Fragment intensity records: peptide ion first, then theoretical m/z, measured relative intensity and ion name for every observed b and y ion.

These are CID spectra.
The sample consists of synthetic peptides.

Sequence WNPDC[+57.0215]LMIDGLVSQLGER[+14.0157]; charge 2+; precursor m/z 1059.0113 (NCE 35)
908.950 | 999 <y16²⁺>
1030.448 | 430 <b8>
1087.574 | 400 <y10>
972.547 | 390 <y9>
703.373 | 290 <y6>
1331.699 | 290 <y12>
802.442 | 240 <y7>
1200.658 | 230 <y11>
917.364 | 180 <b7>
1145.475 | 180 <b9>
1444.783 | 100 <y13>
1414.649 | 90 <b12>
488.283 | 70 <y4>
915.526 | 70 <y8>
965.972 | 60 <y17²⁺>
1315.581 | 50 <b11>
616.341 | 40 <y5>
1604.813 | 40 <y14>
1629.740 | 40 <b14>
1816.893 | 40 <y16>
1928.888 | 40 <b17>
375.199 | 30 <y3>
786.324 | 30 <b6>
1799.845 | 30 <b16>
1202.497 | 20 <b10>
1742.824 | 20 <b15>
513.209 | 10 <b4>
860.424 | 10 <y15²⁺>
1501.681 | 10 <b13>

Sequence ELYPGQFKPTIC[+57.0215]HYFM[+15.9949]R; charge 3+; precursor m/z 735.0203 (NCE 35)
899.432 | 999 <y14²⁺>
980.964 | 130 <y15²⁺>
758.365 | 70 <y11²⁺>
850.905 | 70 <y13²⁺>
620.784 | 50 <y9²⁺>
684.831 | 50 <y10²⁺>
867.919 | 50 <b14²⁺>
632.286 | 30 <y4>
243.134 | 20 <b2>
769.345 | 20 <y5>
822.395 | 20 <y12²⁺>
929.376 | 20 <y6>
1240.560 | 20 <y9>
385.176 | 10 <y5²⁺>
406.197 | 10 <b3>
465.191 | 10 <y6²⁺>
717.858 | 10 <b12²⁺>

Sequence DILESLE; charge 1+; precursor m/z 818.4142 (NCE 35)
671.361 | 999 <b6>
558.277 | 220 <b5>
471.245 | 160 <b4>
590.303 | 130 <y5>
477.219 | 80 <y4>
342.202 | 40 <b3>
703.387 | 40 <y6>
348.177 | 10 <y3>

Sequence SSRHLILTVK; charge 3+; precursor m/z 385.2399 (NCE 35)
460.313 | 999 <y4>
347.229 | 799 <y3>
291.161 | 529 <b5²⁺>
454.769 | 529 <b8²⁺>
468.231 | 529 <b4>
573.397 | 480 <y5>
581.315 | 310 <b5>
404.245 | 240 <b7²⁺>
147.113 | 180 <y1>
343.744 | 130 <y6²⁺>
490.324 | 130 <y8²⁺>
234.619 | 120 <b4²⁺>
504.303 | 110 <b9²⁺>
686.481 | 80 <y6>
694.399 | 70 <b6>
246.181 | 60 <y2>
331.172 | 50 <b3>
533.840 | 50 <y9²⁺>
412.274 | 30 <y7²⁺>
807.484 | 30 <b7>
287.202 | 20 <y5²⁺>
908.531 | 20 <b8>
175.071 | 10 <b2>

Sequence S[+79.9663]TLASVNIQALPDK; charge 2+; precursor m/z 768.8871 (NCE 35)
359.193 | 999 <y3>
472.277 | 529 <y4>
1084.600 | 519 <y10>
898.499 | 460 <y8>
1155.637 | 290 <y11>
671.372 | 270 <y6>
382.137 | 230 <b3>
1178.582 | 220 <b11>
997.568 | 210 <y9>
543.314 | 190 <y5>
634.864 | 190 <y12²⁺>
453.174 | 110 <b4>
866.402 | 90 <b8>
1065.498 | 90 <b10>
784.456 | 60 <y7>
994.461 | 50 <b9>
639.275 | 40 <b6>
753.318 | 40 <b7>
262.140 | 30 <y2>
540.207 | 30 <b5>
269.053 | 20 <b2>
1390.661 | 20 <b13>
542.803 | 10 <y10²⁺>
1268.721 | 10 <y12>
1275.634 | 10 <b12>

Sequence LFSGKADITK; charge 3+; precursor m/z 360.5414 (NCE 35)
410.232 | 999 <y8²⁺>
483.766 | 230 <y9²⁺>
261.160 | 150 <b2>
476.271 | 20 <y4>
348.192 | 10 <b3>
547.309 | 10 <y5>